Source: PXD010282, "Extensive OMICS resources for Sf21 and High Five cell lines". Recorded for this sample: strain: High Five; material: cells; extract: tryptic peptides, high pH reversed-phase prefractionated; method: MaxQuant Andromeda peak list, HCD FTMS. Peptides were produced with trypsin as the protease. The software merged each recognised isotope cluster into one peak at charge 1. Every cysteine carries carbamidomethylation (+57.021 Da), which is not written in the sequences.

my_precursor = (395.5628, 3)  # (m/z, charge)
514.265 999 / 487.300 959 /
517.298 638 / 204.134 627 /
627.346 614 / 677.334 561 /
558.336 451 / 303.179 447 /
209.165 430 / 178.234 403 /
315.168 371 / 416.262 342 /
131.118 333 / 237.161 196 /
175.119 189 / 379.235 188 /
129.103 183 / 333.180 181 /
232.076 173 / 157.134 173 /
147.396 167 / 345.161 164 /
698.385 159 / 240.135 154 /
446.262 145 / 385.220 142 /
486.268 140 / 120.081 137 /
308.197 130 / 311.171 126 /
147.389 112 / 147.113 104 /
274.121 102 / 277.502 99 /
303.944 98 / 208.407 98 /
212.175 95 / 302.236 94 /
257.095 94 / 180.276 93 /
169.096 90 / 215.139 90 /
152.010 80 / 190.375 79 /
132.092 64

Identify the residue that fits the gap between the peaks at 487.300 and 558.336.
The residue matching the gap of 71.036 is alanine (A), residue mass 71.037.

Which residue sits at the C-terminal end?
Arginine, i.e. R.

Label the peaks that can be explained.
* 175.12 = y1
* 303.18 = y2
* 385.22 = b3
* 416.26 = y3
* 486.27 = a4
* 487.30 = y4
* 514.27 = b4
* 558.34 = y5
* 627.35 = b5
* 698.39 = b6

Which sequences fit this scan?
LRDELAALQR [99%]